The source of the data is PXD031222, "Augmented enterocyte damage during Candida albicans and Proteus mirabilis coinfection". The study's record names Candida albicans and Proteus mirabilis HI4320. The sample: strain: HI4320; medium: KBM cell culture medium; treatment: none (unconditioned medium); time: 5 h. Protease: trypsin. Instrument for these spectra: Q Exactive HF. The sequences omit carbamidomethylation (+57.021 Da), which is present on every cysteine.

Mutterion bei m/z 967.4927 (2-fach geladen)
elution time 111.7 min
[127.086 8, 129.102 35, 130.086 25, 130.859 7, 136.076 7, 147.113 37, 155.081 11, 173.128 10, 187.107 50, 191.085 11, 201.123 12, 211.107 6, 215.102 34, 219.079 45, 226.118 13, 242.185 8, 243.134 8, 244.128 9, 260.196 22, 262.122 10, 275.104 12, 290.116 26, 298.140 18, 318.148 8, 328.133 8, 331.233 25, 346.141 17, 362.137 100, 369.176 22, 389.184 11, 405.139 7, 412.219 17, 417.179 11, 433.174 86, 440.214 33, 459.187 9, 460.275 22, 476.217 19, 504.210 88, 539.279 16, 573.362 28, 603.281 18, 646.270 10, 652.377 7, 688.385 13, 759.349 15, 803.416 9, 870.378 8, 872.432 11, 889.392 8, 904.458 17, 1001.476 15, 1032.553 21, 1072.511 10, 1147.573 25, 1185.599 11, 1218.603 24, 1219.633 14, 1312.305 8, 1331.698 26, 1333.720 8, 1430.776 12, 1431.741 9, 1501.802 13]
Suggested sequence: DVM[Oxidation]AAVLADKTDDIEALK
How sure: very strong, 99%
Mods: oxidation on M3; Calculated mass: 1932.9714 Da; Explained intensity: 75%; Bond coverage: 15 of 17; Protein match: Elongation factor Ts (tsf, B4F2D2); Residues: 97-114; Taxon: Proteus mirabilis; Measured neutral mass: 1932.971 Da
Assignments: 147.113 y1; 260.196 y2; 331.233 y3; 460.275 y4; 573.362 y5; 688.385 y6; 803.416 y7; 904.458 y8; 1032.553 y9; 1147.573 y10; 1331.698 y12; 1430.776 y13; 1501.802 y14; 215.102 b2; 362.137 b3; 433.174 b4; 504.210 b5; 603.281 b6; 129.102 y1-H2O; 130.086 y1-NH3; 242.185 y2-H2O; 298.140 b3-CH4SO; 369.176 b4-CH4SO; 440.214 b5-CH4SO; 539.279 b6-CH4SO; 187.107 a2; 476.217 a5; 191.085 int. M[Oxidation]A-CO; 219.079 int. M[Oxidation]A; 243.134 int. IE; 244.128 int. DK; 290.116 int. M[Oxidation]AA; 318.148 int. VM[Oxidation]A; 389.184 int. VM[Oxidation]AA